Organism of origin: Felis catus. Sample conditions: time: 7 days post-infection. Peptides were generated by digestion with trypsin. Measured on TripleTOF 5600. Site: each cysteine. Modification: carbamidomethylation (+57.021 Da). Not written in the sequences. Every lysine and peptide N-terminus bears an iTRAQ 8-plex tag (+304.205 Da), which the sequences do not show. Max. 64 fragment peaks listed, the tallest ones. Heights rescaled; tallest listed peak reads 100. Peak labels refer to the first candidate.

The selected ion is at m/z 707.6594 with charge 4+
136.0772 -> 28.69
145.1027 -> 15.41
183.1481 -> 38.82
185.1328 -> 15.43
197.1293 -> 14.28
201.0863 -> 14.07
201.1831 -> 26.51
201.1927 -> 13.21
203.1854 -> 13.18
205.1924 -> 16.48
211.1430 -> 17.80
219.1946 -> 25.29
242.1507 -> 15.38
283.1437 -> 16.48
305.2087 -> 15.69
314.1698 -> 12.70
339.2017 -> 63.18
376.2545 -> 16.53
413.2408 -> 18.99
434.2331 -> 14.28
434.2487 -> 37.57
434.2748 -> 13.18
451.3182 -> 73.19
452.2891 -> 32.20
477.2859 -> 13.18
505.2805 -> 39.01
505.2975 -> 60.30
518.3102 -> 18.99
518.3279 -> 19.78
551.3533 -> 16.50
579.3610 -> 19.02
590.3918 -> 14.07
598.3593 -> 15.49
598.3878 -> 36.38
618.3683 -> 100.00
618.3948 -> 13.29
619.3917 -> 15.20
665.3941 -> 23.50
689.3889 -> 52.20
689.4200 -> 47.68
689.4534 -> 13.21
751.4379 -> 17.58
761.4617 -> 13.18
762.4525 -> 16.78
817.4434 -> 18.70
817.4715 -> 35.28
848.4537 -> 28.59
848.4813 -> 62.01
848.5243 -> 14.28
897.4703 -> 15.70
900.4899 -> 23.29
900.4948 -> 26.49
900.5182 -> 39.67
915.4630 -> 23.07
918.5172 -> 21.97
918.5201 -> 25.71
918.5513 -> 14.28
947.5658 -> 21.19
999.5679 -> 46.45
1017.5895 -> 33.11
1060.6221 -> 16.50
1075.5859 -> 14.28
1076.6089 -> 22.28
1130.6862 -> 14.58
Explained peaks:
y1 +K 451.32
y2 +F 598.39
y3 +Y 761.46
y4 +S 848.48
y5 +V 947.57
y6 +L 1060.62
b1 +E 434.25
b2 +A 505.30
b3 +L 618.37
b4 +A 689.42
b5 +Q 817.47
b6 +T 918.52
b7 +V 1017.59
b8 +L 1130.69
b6-H2O 900.52
b7-H2O 999.57
a3 590.39
internal PI-CO 183.15
internal VP 197.13
internal AE 201.09
internal PI 211.14
internal IQ 242.15
internal LAE 314.17
internal PIQ 339.20
internal VLAE 413.24
internal PIQL 452.29
internal PIQLV 551.35
immonium Y 136.08
Suggested sequence: EALAQTVLAEVPIQLVSYFK, probability 0.99
Precursor mass error: -9.6 ppm; Intensity explained: 57%; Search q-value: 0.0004; Protein: C2 domain-containing protein (CPNE1, A0ABI7ZVQ2)